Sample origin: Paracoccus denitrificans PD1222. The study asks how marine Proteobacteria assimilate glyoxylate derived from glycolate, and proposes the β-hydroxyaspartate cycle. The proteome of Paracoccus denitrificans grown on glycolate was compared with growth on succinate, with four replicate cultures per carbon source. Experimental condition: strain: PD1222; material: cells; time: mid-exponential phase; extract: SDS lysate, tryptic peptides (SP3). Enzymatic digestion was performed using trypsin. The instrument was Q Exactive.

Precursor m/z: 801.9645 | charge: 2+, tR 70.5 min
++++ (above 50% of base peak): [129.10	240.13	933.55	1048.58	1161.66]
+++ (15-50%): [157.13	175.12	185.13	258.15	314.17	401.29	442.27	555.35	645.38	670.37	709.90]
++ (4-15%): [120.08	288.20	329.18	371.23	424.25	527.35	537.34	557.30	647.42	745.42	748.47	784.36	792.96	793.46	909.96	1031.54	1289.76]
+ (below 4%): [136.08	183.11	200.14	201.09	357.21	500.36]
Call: IAEKLDGQTFVIIR
P(correct): 99%
Could also be: nothing close
PTMs: none
Precursor error: +0.2 ppm
Intensity explained: 85%
Bonds covered: 12 of 13
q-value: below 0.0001
Protein match: Large ribosomal subunit protein bL9 (rplI, A1B0F6)
Location: 68-81
Taxon: Paracoccus denitrificans
Peak annotations: {"imm(F)": 120.08, "a2": 157.13, "y1": 175.12, "b2": 185.13, "int. AE": 201.09, "int. EK-H2O": 240.13, "int. EK": 258.15, "y2": 288.20, "b3": 314.17, "int. AEK": 329.18, "int. KLD": 357.21, "int. EKL": 371.23, "y3": 401.29, "b4-H2O": 424.25, "b4": 442.27, "y4": 500.36, "a5": 527.35, "b5-H2O": 537.34, "b5": 555.35, "y11++": 645.38, "y5": 647.42, "b6": 670.37, "y12++": 709.90, "y13++": 745.42, "y6": 748.47, "precursor-H2O++": 792.96, "precursor-NH3++": 793.46, "y8": 933.55, "y9-NH3": 1031.54, "y9": 1048.58, "y10": 1161.66, "y11": 1289.76}